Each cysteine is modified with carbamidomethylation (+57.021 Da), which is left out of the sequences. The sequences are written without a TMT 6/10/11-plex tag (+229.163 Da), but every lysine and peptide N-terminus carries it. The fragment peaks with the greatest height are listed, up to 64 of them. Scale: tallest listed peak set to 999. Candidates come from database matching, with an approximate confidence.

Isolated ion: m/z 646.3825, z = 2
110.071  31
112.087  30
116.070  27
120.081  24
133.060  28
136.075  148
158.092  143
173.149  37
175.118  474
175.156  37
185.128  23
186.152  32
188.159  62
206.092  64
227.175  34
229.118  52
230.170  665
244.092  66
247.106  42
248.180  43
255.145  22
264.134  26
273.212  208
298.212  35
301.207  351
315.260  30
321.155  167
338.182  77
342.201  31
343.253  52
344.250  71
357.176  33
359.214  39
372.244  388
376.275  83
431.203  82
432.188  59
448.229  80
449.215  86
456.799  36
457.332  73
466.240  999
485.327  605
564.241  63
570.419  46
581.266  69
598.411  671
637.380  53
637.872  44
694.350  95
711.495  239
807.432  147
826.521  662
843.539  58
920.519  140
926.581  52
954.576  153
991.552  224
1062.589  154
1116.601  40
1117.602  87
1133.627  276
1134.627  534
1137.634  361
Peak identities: immonium R-NH3 at 112.087, immonium Y at 136.075, y1-NH3 at 158.092, y1 at 175.118, int AL at 185.128, int LL at 227.175, int LD at 229.118, tag ion at 230.170, int DQ at 244.092, a1 at 273.212, int ALL at 298.212, b1 at 301.207, y2-NH3 at 321.155, y2 at 338.182, int LLD at 342.201, a2 at 344.250, int LDQ at 357.176, b2 at 372.244, y3-H2O at 448.229, y3-NH3 at 449.215, a3 at 457.332, y3 at 466.240, b3 at 485.327, y4-NH3 at 564.241, a4 at 570.419, y4 at 581.266, b4 at 598.411, p-H2O++ at 637.380, p-NH3++ at 637.872, y5 at 694.350, b5 at 711.495, y6 at 807.432, b6 at 826.521, y7 at 920.519, a7 at 926.581, b7 at 954.576, y8 at 991.552
Candidate: AALLLDQYR, 99%
Calculated monoisotopic mass: 1290.7499 Da | Bond coverage: 8 of 8 | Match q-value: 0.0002

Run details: The study's record names Homo sapiens and Mus musculus. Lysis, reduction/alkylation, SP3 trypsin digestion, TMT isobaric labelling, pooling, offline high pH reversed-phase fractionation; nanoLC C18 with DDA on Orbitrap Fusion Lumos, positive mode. The sample: method: TMT isobaric labelling, high pH reversed-phase fractionation, nanoLC-MS/MS DDA; fraction: fraction 3. Cleaved with trypsin. Spectra were acquired by HCD fragmentation.